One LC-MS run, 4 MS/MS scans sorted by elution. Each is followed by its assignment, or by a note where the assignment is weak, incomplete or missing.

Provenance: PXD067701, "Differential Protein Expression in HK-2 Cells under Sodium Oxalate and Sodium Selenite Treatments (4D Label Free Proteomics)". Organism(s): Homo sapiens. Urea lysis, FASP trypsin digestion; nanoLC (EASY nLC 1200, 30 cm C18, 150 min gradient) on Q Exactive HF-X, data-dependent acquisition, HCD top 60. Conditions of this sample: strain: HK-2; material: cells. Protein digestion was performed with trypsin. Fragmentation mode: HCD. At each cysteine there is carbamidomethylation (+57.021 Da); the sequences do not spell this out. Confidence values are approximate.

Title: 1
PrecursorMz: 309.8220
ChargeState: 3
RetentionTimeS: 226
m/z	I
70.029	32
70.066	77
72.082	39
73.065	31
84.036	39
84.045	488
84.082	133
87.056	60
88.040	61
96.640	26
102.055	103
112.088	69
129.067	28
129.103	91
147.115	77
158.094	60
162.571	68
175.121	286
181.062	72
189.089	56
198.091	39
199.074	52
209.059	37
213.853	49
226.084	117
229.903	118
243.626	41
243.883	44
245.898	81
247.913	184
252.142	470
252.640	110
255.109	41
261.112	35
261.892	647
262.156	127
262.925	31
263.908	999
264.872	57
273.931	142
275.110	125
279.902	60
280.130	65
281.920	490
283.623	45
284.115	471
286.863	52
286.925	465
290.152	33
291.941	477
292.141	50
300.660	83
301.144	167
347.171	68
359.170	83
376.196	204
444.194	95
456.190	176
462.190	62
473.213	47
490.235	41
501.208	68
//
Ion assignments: nothing assigned
Peptide call: none found
Measured neutral mass: 926.444 Da

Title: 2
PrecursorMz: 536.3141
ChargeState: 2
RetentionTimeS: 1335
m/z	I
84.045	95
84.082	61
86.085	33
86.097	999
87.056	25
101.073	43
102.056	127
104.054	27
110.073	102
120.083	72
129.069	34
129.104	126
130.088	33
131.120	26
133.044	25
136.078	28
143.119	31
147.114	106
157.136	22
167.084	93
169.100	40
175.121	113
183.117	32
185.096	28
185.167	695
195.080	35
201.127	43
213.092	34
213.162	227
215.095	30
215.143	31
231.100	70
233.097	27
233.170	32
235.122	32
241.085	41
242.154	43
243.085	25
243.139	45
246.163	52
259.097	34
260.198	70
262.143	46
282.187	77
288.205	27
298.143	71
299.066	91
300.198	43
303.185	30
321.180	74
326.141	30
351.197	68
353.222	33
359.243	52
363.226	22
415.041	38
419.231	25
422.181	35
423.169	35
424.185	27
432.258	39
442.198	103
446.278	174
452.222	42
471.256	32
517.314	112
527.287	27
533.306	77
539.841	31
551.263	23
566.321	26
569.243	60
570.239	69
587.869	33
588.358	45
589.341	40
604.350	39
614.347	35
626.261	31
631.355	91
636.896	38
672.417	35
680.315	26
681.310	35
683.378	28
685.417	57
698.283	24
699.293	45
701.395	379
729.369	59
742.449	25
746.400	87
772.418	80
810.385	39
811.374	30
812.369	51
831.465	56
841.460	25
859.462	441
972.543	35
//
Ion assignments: nothing assigned
Peptide call: unknown
Measured neutral mass: 1070.614 Da

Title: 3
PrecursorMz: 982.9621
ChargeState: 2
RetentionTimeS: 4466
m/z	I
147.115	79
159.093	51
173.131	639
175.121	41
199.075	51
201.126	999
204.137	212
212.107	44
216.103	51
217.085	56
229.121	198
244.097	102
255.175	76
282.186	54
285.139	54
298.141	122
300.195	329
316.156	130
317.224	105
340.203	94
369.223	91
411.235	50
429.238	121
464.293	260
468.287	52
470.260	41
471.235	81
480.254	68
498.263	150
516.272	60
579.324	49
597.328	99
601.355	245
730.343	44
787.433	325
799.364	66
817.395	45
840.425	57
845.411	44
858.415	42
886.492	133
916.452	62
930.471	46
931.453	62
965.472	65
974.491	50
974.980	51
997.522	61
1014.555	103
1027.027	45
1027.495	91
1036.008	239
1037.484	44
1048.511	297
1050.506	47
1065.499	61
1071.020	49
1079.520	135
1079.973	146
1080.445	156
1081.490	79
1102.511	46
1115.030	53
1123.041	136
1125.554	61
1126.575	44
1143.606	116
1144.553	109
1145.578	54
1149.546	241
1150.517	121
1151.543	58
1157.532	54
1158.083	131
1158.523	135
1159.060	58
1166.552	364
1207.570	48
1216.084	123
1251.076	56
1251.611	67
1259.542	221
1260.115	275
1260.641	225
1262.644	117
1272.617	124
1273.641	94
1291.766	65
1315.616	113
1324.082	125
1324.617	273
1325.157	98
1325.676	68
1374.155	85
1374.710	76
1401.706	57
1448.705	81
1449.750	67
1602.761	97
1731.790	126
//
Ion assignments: y1 = 147.115; y2 = 204.137; y9 = 1048.511; y10 = 1149.546; y11 = 1262.644; y12 = 1448.705; b2 = 244.097; y3-17 = 316.156; a2 = 216.103; immonium W = 159.093
Peptide call: NEDGTWLTPNEFEVEGK [80%]
Measured neutral mass: 1963.910 Da

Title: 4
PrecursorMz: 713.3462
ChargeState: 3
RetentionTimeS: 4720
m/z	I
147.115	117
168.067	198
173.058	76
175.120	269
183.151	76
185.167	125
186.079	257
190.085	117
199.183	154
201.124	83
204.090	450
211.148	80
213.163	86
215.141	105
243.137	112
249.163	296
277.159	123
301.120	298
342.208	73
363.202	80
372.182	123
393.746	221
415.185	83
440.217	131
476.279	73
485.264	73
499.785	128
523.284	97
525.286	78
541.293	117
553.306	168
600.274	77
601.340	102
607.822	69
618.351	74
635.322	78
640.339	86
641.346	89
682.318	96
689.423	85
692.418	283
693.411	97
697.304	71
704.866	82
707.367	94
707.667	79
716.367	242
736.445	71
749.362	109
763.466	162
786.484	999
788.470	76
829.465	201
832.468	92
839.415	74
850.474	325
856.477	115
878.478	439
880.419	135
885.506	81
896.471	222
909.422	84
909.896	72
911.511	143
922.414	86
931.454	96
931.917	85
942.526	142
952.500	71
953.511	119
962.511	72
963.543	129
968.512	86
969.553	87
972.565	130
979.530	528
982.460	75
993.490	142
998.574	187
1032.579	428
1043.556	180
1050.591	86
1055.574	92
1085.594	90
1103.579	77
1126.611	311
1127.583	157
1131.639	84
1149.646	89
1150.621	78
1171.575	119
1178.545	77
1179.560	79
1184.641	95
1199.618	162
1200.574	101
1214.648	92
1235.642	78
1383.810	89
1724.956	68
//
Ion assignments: nothing assigned
Peptide call: not identified
Measured neutral mass: 2137.017 Da